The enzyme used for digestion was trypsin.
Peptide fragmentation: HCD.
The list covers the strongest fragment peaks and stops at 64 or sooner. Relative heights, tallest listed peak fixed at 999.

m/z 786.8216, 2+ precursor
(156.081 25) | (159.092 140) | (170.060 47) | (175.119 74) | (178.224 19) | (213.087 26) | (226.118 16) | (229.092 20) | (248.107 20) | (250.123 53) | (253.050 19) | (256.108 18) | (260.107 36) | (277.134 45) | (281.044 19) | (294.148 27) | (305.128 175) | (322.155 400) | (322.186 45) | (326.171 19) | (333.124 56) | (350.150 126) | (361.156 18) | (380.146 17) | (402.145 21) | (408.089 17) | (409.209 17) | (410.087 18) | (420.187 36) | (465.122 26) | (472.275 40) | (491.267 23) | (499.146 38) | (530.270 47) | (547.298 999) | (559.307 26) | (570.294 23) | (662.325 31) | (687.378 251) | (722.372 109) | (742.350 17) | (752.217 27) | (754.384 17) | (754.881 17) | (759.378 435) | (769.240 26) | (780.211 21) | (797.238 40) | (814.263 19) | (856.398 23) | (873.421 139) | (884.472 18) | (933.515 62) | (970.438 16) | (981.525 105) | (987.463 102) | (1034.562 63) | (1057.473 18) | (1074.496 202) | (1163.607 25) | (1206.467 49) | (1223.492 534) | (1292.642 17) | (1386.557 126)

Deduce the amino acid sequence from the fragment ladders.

Precursor at m/z 786.8216 and 2+, hence neutral mass 1571.629 Da.

Starting from water plus a proton (19.018), the y series reads from the C-terminus:
y1 175.119: +156.101 = R
y2 322.186: +147.067 = F
y4 547.298: +225.112 = a gap, perhaps P + Q
y5 662.325: +115.027 = D
y6 759.378: +97.053 = P
y7 873.421: +114.043 = N
y8 987.463: +114.042 = N
y9 1074.496: +87.033 = S
y10 1223.492: +148.996 = C(+45.99)
y11 1386.557: +163.065 = Y
Last y ion to whole peptide (MH+): 186.08 = W

b series, N-terminal residue first, counted from a proton (1.007):
b2 350.150: +349.143 = a gap, perhaps W + Y
b3 499.146: +148.996 = C(+45.99)
b 814.263: +315.117 = a gap, perhaps E + W

Combined: WYC[Methylthio]SNNPD(225.112 Da)FR. These steps give only the mass of each gap.

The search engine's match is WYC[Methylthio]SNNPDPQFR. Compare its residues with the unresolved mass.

225.112: PQ, 225.111 by calculation
The whole peptide comes to 1571.629 Da, against 1571.629 measured.

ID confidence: 0.99
What each peak is:
y1: 175.119
y2: 322.186
y4: 547.298
y5: 662.325
y6: 759.378
y7: 873.421
y8: 987.463
y9: 1074.496
y10: 1223.492
y11: 1386.557
b2: 350.150
b3: 499.146
b6: 814.263
y4-17: 530.270
y6-17: 742.350
y7-17: 856.398
y8-17: 970.438
y9-17: 1057.473
y10-17: 1206.467
b6-17: 797.238
a2: 322.155
int PD: 213.087
int PQ: 226.118
int NN: 229.092
int C[Methylthio]SNN: 465.122
Imm-W: 159.092